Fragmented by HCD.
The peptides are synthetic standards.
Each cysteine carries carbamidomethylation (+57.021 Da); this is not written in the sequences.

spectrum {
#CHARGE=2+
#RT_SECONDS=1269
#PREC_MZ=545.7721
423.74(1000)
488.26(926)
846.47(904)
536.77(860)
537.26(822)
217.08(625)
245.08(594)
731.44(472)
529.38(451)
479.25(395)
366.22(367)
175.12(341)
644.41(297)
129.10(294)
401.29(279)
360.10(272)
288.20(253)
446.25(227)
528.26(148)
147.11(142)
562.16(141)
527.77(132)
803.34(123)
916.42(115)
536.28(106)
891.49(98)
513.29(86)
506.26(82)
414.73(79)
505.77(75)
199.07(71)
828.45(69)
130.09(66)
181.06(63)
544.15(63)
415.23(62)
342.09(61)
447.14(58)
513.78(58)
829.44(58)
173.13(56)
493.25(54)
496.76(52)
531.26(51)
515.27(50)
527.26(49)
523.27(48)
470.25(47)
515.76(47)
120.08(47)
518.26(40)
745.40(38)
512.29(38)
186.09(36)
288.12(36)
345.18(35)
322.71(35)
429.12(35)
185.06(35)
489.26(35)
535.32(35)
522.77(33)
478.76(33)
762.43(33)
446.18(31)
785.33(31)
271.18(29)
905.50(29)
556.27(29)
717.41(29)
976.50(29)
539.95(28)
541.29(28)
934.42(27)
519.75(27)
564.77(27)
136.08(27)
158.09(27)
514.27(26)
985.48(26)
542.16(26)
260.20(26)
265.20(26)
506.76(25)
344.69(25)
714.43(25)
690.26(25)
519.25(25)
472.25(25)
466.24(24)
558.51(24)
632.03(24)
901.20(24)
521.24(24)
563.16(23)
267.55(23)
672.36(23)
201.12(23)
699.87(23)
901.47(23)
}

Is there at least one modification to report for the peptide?
Nope.

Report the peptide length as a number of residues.
Peptide length = 9 residues.

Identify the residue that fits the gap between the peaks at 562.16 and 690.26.
The residue mass of lysine (K) is 128.09, which matches the gap of 128.10.

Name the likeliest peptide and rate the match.
DEDSDKILR
Chance of being right: 99%

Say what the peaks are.
y1	175.12
y2	288.20
y3	401.29
y4	529.38
y4++	265.20
y5	644.41
y5++	322.71
y6	731.44
y6++	366.22
y7	846.47
y7++	423.74
y8++	488.26
b2	245.08
b3	360.10
b4	447.14
b5	562.16
b6	690.26
b7	803.34
b8	916.42
y1-NH3	158.09
y2-NH3	271.18
y7-H2O	828.45
y7-NH3	829.44
y7-H2O++	414.73
y7-NH3++	415.23
y8-H2O++	479.25
b3-H2O	342.09
b4-H2O	429.12
b5-H2O	544.15
b7-H2O	785.33
a2	217.08
p-H2O++	536.77
p-NH3++	537.26

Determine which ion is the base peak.
The m/z 423.74 peak is y7++, meaning the last 7 residues (DSDKILR), charge 2+.